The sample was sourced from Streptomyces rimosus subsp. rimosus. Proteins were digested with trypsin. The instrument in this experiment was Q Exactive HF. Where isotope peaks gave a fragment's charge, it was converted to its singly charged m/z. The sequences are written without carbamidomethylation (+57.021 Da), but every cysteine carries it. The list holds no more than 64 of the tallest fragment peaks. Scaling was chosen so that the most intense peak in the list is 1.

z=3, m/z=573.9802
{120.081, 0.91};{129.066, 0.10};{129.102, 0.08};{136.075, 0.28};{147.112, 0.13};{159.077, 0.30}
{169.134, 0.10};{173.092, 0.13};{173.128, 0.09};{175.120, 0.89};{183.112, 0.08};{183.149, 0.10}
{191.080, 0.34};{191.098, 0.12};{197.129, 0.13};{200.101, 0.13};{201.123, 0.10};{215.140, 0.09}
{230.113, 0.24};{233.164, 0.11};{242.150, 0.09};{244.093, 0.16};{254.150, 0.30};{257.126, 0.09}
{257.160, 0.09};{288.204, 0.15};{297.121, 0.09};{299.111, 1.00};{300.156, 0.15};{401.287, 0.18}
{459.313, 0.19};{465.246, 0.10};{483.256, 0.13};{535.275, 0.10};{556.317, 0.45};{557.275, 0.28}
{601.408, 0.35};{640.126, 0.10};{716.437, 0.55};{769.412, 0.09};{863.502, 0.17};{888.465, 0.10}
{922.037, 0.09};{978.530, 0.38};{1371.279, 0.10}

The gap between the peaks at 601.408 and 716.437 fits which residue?
The gap amounts to 115.029; the matching residue is aspartate (D) at residue mass 115.027.

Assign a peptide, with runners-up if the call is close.
  GTLSAALQDFDSLLLR (secure)

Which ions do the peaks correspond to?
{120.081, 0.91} Imm-F;{129.066, 0.10} none;{129.102, 0.08} none;{136.075, 0.28} none;{147.112, 0.13} none;{159.077, 0.30} b2
{169.134, 0.10} none;{173.092, 0.13} none;{173.128, 0.09} internal LS-28;{175.120, 0.89} y1;{183.112, 0.08} internal LS-18;{183.149, 0.10} none
{191.080, 0.34} none;{191.098, 0.12} none;{197.129, 0.13} internal TL-18;{200.101, 0.13} none;{201.123, 0.10} internal LS;{215.140, 0.09} internal TL
{230.113, 0.24} internal SAA;{233.164, 0.11} none;{242.150, 0.09} internal LQ;{244.093, 0.16} internal QD;{254.150, 0.30} b3-18;{257.126, 0.09} none
{257.160, 0.09} none;{288.204, 0.15} y2;{297.121, 0.09} none;{299.111, 1.00} none;{300.156, 0.15} none;{401.287, 0.18} y3
{459.313, 0.19} none;{465.246, 0.10} none;{483.256, 0.13} b6-18;{535.275, 0.10} none;{556.317, 0.45} none;{557.275, 0.28} none
{601.408, 0.35} y5;{640.126, 0.10} none;{716.437, 0.55} y6;{769.412, 0.09} none;{863.502, 0.17} y7;{888.465, 0.10} none
{922.037, 0.09} none;{978.530, 0.38} y8;{1371.279, 0.10} none

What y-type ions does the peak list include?
y1, y2, y3, y5, y6, y7 and y8.

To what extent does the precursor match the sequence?
Referenced to the computed m/z of 573.9807, the error is -0.9 ppm.

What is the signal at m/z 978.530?
At m/z 978.530: y8, corresponding to the last 8 residues (DFDSLLLR), charge 1+.

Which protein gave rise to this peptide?
Acyl-CoA dehydrogenase YdbM (ydbM, A0ABY3ZDR6), residues 310 to 325.